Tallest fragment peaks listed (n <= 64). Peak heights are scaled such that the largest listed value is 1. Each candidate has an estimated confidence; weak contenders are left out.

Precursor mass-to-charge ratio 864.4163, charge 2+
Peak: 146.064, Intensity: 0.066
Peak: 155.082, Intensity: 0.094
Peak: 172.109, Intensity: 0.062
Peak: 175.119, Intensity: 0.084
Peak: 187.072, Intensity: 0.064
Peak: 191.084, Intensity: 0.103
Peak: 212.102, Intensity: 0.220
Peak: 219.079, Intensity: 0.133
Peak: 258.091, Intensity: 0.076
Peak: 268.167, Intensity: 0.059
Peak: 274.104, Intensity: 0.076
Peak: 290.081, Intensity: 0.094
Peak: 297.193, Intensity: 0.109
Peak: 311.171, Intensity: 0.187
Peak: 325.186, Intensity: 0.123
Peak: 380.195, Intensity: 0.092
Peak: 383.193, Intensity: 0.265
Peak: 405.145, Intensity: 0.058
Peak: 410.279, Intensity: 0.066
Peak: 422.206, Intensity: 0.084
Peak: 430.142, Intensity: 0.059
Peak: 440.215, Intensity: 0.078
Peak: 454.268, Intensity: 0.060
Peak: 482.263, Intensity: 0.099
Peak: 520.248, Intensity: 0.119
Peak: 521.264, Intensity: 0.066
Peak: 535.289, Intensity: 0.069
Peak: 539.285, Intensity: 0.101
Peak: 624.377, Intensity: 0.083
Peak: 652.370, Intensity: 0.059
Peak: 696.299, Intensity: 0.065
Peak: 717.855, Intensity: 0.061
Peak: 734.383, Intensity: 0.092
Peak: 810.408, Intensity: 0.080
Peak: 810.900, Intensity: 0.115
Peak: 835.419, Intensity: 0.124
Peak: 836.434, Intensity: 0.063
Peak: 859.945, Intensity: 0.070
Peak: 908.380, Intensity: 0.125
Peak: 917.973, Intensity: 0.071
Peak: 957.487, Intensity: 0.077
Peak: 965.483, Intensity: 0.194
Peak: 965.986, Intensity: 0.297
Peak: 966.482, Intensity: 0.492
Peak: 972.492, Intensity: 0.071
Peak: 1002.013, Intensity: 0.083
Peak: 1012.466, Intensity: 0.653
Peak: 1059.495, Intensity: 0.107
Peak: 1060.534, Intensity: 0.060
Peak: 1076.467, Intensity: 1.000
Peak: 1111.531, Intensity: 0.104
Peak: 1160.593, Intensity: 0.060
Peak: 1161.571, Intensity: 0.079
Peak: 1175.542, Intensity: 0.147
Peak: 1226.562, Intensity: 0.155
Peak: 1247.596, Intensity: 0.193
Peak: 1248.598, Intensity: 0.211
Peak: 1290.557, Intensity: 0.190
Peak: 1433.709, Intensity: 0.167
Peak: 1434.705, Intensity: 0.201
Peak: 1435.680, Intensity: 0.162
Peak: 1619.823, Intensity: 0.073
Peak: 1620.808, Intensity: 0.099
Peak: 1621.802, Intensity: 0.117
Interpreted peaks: [(175.119, "y_1 +R"), (696.299, "y_6"), (908.380, "y_8 +PD"), (1076.467, "y_10 +PA"), (1175.542, "y_11 +V"), (1290.557, "y_12 +D"), (268.167, "b_3 +IGP"), (325.186, "b_4 +G"), (652.370, "b_7 +IDV"), (1012.466, "y_10-CH4SO"), (1226.562, "y_12-CH4SO"), (535.289, "b_6-H2O"), (1161.571, "b_12-H2O"), (1248.598, "b_13-H2O"), (297.193, "a_4"), (624.377, "a_7"), (212.102, "int GPG"), (383.193, "int PGID"), (482.263, "int PGIDV")]
Top hit: IGPGIDVPAPDM(+15.99)STGER
Assignment confidence: 98%
Mods: oxidation on M12
Explained intensity: 43%
Bond coverage: 8 of 16
Protein: Glutamate dehydrogenase 1, mitochondrial (GLUD1, P00367)
Location: 215-231
Residues the ladder does not order: I1-P3, P8-A9, P10-D11, M12-E16

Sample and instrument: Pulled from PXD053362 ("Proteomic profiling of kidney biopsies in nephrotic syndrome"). Source species: Homo sapiens. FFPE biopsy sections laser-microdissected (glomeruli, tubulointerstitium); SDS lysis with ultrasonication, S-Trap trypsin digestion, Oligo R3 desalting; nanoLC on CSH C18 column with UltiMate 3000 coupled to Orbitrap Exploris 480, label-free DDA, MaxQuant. Sample conditions: material: laser-microdissected kidney biopsy tissue (FFPE); clinical group: idiopathic nephrotic syndrome. Proteins were proteolysed with trypsin. The peptide ions were fragmented by HCD; the mass spectrometer was Orbitrap Exploris 480.